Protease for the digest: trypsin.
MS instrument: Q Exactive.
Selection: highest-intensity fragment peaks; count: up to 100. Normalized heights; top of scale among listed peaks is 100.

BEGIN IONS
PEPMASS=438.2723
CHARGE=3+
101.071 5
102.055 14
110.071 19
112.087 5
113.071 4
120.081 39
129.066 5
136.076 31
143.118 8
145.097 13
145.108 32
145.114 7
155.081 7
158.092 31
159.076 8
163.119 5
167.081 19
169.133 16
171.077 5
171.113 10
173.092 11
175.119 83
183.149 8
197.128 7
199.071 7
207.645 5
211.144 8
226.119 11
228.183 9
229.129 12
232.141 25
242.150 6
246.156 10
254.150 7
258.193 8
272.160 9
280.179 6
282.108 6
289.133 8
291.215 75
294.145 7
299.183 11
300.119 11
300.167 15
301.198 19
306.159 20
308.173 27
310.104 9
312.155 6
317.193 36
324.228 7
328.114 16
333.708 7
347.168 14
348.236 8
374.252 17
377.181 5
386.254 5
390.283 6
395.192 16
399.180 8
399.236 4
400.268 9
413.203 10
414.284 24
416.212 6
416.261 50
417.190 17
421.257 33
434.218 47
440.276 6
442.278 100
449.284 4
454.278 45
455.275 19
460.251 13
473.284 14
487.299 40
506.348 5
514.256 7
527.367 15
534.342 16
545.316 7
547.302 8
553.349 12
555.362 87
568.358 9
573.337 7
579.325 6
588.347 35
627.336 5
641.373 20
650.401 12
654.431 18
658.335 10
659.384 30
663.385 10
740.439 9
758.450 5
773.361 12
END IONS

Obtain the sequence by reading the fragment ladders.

The 3+ precursor at m/z 438.2723 corresponds to a neutral mass of 1311.795 Da.

y fragments, read from the C-terminus, starting with one water and one proton (19.018):
y1 175.119: +156.101 = R
y2 246.156: +71.037 = A
y3 317.193: +71.037 = A
y4 416.261: +99.068 = V
y5 487.299: +71.038 = A
y6 588.347: +101.048 = T
y7 659.384: +71.037 = A
y8 758.450: +99.066 = V
From the final y ion to the whole peptide (MH+): 554.35 = unidentified residues

b ions read from the N-terminal end; the starting point is a proton (1.007):
b1 232.141: +231.134 = S with the terminal +144.10
b3 442.278: +210.137 = a gap, perhaps L/I + P
b4 555.362: +113.084 = L/I
b5 654.431: +99.069 = V

Putting the steps together: [+144.1021]-S<210.137>LVATAVAAR. This is not a full sequence. Read L as L or I.

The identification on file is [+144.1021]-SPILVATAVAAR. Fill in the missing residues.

Gap 210.137 -> PI (210.137)
The whole peptide comes to 1311.800 Da, against 1311.795 measured.

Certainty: 0.99
Fragment annotation:
ion	m/z
immonium R-NH3	112.087
tag ion	145.108
y1-NH3	158.092
y1	175.119
y2-NH3	229.129
b1	232.141
int(AVA)	242.150
y2	246.156
int(VAT-H2O)	254.150
int(VAT)	272.160
y3-H2O	299.183
y3-NH3	300.167
a2	301.198
y3	317.193
int(PIL)	324.228
y4-NH3	399.236
a3	414.284
y4	416.261
b3	442.278
y5	487.299
a4	527.367
b4	555.362
y6	588.347
y7-H2O	641.373
b5	654.431
y7	659.384
y8-H2O	740.439
y8	758.450